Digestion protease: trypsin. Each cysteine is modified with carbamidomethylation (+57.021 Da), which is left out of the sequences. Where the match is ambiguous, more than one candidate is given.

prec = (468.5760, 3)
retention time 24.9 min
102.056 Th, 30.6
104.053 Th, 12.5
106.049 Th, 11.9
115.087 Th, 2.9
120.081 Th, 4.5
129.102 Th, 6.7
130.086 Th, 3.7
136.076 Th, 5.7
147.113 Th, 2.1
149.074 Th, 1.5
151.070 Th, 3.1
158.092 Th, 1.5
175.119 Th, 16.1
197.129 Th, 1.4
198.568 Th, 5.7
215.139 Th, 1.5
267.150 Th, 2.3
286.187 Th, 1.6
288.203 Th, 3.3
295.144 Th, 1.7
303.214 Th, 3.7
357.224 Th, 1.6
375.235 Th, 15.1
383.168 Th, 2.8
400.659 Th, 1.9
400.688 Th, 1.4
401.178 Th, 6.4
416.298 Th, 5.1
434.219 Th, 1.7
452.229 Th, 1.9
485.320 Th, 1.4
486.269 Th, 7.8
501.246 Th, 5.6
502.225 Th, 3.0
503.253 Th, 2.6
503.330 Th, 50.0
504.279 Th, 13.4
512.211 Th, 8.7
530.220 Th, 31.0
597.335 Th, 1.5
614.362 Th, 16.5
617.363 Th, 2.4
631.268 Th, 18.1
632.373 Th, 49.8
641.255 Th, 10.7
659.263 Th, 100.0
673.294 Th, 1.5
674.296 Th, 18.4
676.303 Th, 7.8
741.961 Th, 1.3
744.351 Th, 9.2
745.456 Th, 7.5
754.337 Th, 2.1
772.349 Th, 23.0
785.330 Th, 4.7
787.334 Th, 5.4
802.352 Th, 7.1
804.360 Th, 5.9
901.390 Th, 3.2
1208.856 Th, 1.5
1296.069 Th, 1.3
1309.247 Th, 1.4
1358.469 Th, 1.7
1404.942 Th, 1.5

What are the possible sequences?
ERDEELESLRK [99%]

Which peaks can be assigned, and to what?
659.263: b5, 503.330: y4, 632.373: y5, 530.220: b4, 102.056: a1, 772.349: b6, 631.268: a5, 614.362: y5-H2O, 641.255: b5-H2O, 744.351: a6, 512.211: b4-H2O, 486.269: int ESLR, 745.456: y6, 129.102: y1-H2O, 401.178: b3, 416.298: y3, 303.214: y2, 130.086: y1-NH3, 901.390: b7, 502.225: a4, 383.168: b3-H2O, 754.337: b6-H2O, 147.113: y1, 357.224: int SLR, 286.187: y2-NH3, 485.320: y4-H2O

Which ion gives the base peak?
m/z 659.263: b5, the first 5 residues (ERDEE), charge 1+.